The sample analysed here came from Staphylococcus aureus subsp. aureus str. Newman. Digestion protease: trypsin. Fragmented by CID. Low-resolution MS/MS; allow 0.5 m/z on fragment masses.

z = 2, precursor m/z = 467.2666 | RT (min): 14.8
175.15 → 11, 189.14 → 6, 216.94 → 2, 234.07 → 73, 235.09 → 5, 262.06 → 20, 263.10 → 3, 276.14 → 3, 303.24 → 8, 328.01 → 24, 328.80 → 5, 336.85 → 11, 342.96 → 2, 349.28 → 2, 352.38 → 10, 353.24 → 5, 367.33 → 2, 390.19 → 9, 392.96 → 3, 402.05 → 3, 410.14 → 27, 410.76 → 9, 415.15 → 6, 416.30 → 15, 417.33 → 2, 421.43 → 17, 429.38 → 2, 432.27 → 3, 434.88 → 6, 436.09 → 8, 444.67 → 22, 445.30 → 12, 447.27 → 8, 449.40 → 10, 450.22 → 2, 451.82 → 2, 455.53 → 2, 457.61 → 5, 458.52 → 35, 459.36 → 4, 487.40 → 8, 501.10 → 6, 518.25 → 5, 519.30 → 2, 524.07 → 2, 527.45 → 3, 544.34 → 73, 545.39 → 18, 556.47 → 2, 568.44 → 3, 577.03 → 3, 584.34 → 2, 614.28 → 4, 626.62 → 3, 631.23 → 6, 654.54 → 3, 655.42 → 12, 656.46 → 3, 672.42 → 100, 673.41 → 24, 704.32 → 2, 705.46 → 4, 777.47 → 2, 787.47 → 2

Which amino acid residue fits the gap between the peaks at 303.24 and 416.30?
With a residue mass of 113.08, leucine or isoleucine (L/I) matches the gap of 113.06.

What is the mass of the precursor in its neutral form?
The neutral mass is 932.519 Da, from (m/z − 1.00728) × 2.

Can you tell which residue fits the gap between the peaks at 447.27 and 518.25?
The observed gap, 70.98, agrees with the residue mass of alanine (A), 71.04.

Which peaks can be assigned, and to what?
y1 (175.15), y2 (303.24), y3 (416.30), y4 (487.40), y5 (544.34), y6 (672.42), y6^2 (336.85), b2 (262.06), b3 (390.19), b4 (447.27), b5 (518.25), y6-NH3 (655.42), b6-NH3 (614.28), a2 (234.07), prec-H2O^2 (458.52), y3 isotope (417.33), b5 isotope (519.30), y5 isotope (545.39), y6-NH3 isotope (656.46), y6 isotope (673.41)

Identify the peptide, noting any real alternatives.
(cam)-GFQGAIKR
Match confidence: highly likely, 85%
Runners-up: something unlisted, less likely, 15%

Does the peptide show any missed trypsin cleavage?
Missed cleavages: 1; C-terminal to K7.

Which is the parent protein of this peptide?
Large ribosomal subunit protein uL3 (rplC, A6QJ92), residues 126 to 133.

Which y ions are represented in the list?
y1, y2, y3, y4, y5 and y6.